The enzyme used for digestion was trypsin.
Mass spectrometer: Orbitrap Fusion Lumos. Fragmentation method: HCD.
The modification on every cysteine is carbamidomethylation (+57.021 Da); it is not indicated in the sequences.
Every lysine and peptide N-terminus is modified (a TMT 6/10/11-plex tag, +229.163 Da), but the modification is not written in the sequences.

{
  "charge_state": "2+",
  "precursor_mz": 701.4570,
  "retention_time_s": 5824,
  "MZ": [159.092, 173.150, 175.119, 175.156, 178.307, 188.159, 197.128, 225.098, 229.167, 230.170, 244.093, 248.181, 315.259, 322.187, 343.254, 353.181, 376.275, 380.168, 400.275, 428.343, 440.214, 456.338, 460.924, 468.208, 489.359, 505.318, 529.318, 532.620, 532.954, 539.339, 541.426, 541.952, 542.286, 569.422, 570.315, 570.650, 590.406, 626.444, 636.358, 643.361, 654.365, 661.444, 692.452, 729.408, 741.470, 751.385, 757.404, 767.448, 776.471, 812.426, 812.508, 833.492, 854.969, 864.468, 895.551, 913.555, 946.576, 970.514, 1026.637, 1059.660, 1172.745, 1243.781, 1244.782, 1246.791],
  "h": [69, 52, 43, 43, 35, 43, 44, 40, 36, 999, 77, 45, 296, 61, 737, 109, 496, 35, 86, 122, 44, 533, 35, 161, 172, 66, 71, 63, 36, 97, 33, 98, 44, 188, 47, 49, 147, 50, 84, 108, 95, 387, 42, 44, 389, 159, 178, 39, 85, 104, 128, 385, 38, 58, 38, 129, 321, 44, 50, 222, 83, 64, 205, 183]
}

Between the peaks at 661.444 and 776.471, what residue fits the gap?
The separation is 115.027, consistent with aspartate (D) at residue mass 115.027.

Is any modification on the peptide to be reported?
None.

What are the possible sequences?
LIIGDATLK, near certain, 99%

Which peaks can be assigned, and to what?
{"376.275": "y1", "489.359": "y2", "590.406": "y3", "661.444": "y4", "776.471": "y5", "833.492": "y6", "946.576": "y7", "1059.660": "y8", "343.254": "b1", "456.338": "b2", "569.422": "b3", "626.444": "b4", "741.470": "b5", "812.508": "b6", "913.555": "b7", "1026.637": "b8", "895.551": "b7-H2O", "315.259": "a1", "428.343": "a2", "541.426": "a3", "692.452": "precursor-H2O^2", "244.093": "int GDA", "230.170": "whole tag"}

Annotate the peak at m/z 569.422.
Peak at m/z 569.422, assigned b3: the first 3 residues (LII), charge 1+.

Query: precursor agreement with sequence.
Against the calculated m/z of 701.4577, the error is -1.0 ppm.

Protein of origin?
Dolichyl-diphosphooligosaccharide--protein glycosyltransferase subunit 2 (Rpn2, Q9DBG6), residues 483 to 491.

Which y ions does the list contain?
y1, y2, y3, y4, y5, y6, y7 and y8.